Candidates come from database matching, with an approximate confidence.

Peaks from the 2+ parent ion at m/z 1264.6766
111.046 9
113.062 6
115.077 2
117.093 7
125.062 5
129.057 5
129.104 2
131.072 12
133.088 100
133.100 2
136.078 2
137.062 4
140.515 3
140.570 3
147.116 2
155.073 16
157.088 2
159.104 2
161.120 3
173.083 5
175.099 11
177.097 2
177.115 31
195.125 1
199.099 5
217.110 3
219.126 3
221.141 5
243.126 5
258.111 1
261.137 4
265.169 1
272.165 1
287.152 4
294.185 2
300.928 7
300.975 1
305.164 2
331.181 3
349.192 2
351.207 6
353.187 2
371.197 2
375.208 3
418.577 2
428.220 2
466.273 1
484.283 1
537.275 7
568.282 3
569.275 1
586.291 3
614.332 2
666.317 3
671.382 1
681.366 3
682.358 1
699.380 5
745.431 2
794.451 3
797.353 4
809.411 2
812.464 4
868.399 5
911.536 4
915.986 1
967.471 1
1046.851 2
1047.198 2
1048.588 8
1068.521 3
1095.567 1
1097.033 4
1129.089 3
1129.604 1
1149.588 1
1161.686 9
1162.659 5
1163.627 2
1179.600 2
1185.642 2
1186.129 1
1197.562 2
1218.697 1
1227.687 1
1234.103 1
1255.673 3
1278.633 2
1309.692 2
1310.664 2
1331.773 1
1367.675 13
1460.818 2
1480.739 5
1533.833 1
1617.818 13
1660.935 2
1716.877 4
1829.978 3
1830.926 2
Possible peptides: {"SALGQEILVHIGLETVAMEGEGFK": "99%"}
Modified residues: none; Molecular formula: C112H182N28O36S; Calculated mass: 2527.2992 Da; Matched intensity: 31%; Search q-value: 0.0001; From protein: PTS glucose transporter subunit IIA (ypqE, A0A1D2KY84); Species: Brochothrix thermosphacta; Precursor neutral mass: 2527.339 Da
Ions assigned: 129.10 is y1-H2O, 147.12 is y1, 272.17 is b3, 294.19 is y2, 351.21 is y3, 353.19 is internal-QEI-H2O, 371.20 is internal-QEI, 428.22 is internal-LGQE, 484.28 is internal-QEIL, 537.28 is y5, 568.28 is b6-H2O, 569.28 is b6-NH3, 586.29 is b6, 666.32 is y6, 671.38 is a7, 681.37 is b7-H2O, 682.36 is b7-NH3, 699.38 is b7, 794.45 is b8-H2O, 797.35 is y7, 809.41 is y15++, 812.46 is b8, 868.40 is y8, 911.54 is b9, 967.47 is y9, 1048.59 is b10, 1068.52 is y10, 1129.09 is y21++, 1161.69 is b11, 1185.64 is y22++, 1197.56 is y11, 1218.70 is b12, 1255.67 is precursor-H2O++, 1310.66 is y12, 1331.77 is b13, 1367.68 is y13, 1460.82 is b14, 1480.74 is y14, 1617.82 is y15, 1660.94 is b16, 1716.88 is y16, 1829.98 is y17

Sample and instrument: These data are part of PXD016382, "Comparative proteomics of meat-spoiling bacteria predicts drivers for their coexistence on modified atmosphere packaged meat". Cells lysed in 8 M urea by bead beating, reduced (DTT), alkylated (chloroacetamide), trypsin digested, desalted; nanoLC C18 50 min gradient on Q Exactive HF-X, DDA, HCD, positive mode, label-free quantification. Experimental condition: material: bacterial cells; medium: meat simulation medium; time: exponential growth phase. For digestion, trypsin was used. Note that the data were acquired on Q Exactive HF-X with HCD fragmentation.